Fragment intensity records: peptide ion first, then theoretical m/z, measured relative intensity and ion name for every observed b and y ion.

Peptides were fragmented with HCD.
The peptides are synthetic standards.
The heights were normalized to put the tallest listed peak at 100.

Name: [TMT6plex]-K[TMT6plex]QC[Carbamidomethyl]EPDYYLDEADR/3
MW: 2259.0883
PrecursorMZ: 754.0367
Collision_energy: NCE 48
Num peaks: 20
175.119 100 y1
181.095 2 y3++
290.146 4 y2
294.218 10 b1++
358.247 10 b2++
361.183 24 y3
438.262 10 b3++
490.226 41 y4
502.784 16 b4++
551.310 4 b5++
587.428 11 b1
605.253 8 y5
608.823 55 b6++
715.487 3 b2
718.337 3 y6
881.400 3 y7
1004.560 2 b4
1044.463 10 y8
1216.640 2 b6
1256.543 3 y10

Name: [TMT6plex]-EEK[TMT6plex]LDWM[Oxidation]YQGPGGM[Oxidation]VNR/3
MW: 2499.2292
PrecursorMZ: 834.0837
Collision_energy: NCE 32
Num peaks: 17
175.119 5 y1
289.162 2 y2
359.213 4 b1
373.684 2 y7++
479.802 4 b4++
488.255 2 b2
537.316 100 b5++
630.355 11 b6++
703.873 12 b7++
746.361 4 y7
785.405 9 b8++
803.383 12 y8
849.434 9 b9++
877.945 5 b10++
931.441 4 y9
1073.624 4 b5
1094.505 2 y10

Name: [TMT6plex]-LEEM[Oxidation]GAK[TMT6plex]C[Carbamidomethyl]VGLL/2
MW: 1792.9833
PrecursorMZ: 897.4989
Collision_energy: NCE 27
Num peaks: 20
343.254 27 b1
401.276 1 y4
472.297 25 b2
561.307 4 y5
601.339 19 b3
617.349 12 b7++
697.365 19 b8++
746.899 60 b9++
748.375 6 b4
775.410 34 b10++
805.396 2 b5
831.952 100 b11++
876.433 6 b6
918.564 5 y6
989.602 2 y7
1046.623 6 y8
1193.658 4 y9
1233.691 2 b7
1322.701 5 y10
1451.744 2 y11

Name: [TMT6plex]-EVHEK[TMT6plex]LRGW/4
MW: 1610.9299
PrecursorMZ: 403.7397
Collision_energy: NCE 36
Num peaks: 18
205.097 4 y1
262.119 4 y2
298.174 10 b3++
359.213 100 b1
361.218 7 b5+++
362.695 4 b4++
385.559 9 y7+++
418.220 4 y3
418.582 2 y8+++
444.784 21 y5++
458.281 66 b2
509.306 59 y6++
531.304 10 y4
541.324 2 b5++
577.835 17 y7++
595.340 7 b3
627.369 3 y8++
724.383 1 b4

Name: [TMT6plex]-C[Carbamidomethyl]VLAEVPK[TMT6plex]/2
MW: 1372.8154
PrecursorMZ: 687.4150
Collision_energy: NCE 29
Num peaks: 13
376.276 38 y1
390.201 38 b1
473.328 100 y2
489.269 29 b2
572.397 17 y3
602.353 38 b3
673.390 33 b4
701.440 21 y4
772.477 38 y5
802.433 50 b5
885.561 46 y6
901.501 100 b6
984.629 17 y7

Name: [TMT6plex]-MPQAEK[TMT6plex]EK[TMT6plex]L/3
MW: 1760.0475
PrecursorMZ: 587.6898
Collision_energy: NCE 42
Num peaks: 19
132.102 1 y1
361.211 100 b1
458.263 3 b2
488.334 15 y4++
489.360 22 y2
552.855 5 y5++
572.333 4 b6++
586.322 10 b3
618.402 14 y3
636.855 6 b7++
652.403 9 y7++
657.359 6 b4
700.929 91 y8++
786.402 6 b5
975.660 2 y4
1104.703 3 y5
1175.740 4 y6
1303.799 1 y7
1400.851 1 y8

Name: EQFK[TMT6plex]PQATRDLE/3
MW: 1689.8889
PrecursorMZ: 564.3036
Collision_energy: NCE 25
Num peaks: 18
148.060 3 y1
258.108 9 b2
381.721 13 b4++
405.177 2 b3
430.247 1 b5++
465.238 64 y8++
494.277 2 b6++
529.795 2 b7++
532.273 2 y4
633.320 6 y5
643.867 20 y9++
704.357 13 y6
715.883 2 b10++
717.401 26 y10++
762.435 19 b4
772.425 3 b11++
832.416 7 y7
929.469 100 y8

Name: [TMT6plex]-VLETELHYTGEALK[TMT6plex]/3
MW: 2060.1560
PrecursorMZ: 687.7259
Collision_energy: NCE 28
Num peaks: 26
329.239 11 b1
376.276 44 y1
442.323 2 b2
489.360 22 y2
505.790 3 y7++
526.303 100 b7++
560.397 22 y3
571.365 4 b3
574.319 20 y8++
607.835 58 b8++
630.861 19 y9++
658.358 47 b9++
672.413 3 b4
686.869 15 b10++
689.440 10 y4
745.906 4 y11++
746.461 45 y5
751.390 32 b11++
786.909 24 b12++
801.456 30 b5
843.451 11 b13++
847.509 68 y6
914.540 47 b6
1010.572 34 y7
1051.599 5 b7
1147.631 2 y8

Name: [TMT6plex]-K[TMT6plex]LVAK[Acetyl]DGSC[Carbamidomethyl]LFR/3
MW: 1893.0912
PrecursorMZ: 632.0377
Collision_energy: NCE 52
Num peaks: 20
175.119 100 y1
294.218 95 b1++
322.187 18 y2
350.760 53 b2++
400.294 47 b3++
435.271 11 y3
435.812 21 b4++
520.865 10 b5++
578.379 30 b6++
587.428 33 b1
595.302 5 y4
606.889 6 b7++
682.334 2 y5
700.512 12 b2
739.356 46 y6
799.581 8 b3
854.383 6 y7
870.618 5 b4
1095.525 4 y9
1194.594 2 y10

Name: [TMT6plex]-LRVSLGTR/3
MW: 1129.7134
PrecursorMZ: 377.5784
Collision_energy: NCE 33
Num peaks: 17
175.119 64 y1
223.640 4 y4++
250.181 68 b2++
267.156 1 y5++
276.167 7 y2
299.716 6 b3++
333.188 100 y3
343.232 11 b4++
343.254 14 b1
394.741 7 y7++
399.774 8 b5++
428.284 34 b6++
446.272 36 y4
478.808 25 b7++
533.304 38 y5
632.373 14 y6
855.561 1 b6